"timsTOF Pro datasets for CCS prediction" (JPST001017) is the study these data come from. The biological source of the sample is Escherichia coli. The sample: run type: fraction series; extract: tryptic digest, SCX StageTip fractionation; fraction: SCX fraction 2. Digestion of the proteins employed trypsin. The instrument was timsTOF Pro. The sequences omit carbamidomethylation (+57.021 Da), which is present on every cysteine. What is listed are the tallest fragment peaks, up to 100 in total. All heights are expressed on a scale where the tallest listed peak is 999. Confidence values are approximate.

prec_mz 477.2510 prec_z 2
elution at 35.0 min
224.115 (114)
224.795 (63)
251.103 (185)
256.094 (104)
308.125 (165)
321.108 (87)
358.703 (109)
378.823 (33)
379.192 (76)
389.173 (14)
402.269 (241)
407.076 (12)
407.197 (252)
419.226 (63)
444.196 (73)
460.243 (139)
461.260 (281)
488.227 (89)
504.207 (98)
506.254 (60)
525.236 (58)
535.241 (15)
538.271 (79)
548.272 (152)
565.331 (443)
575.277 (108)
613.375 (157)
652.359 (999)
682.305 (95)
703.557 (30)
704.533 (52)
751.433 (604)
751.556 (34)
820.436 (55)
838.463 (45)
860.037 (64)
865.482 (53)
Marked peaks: y4 at 402.269 | y5 at 565.331 | y6 at 652.359 | y7 at 751.433 | y8 at 838.463 | internal SY at 251.103 | internal SYG at 308.125 | internal YGVV at 419.226
Suggested sequence: DSVSYGVVK
Certainty: 99%
Molecular formula: C42H68N10O15
Calculated monoisotopic mass: 952.4866 Da
Explained intensity: 52%
Backbone bonds with an ion: 5 of 8
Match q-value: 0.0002
Source protein: Fructose-bisphosphate aldolase class 2 (fbaA, P0AB72)
Protein's organism: Escherichia coli
Precursor neutral mass: 952.487 Da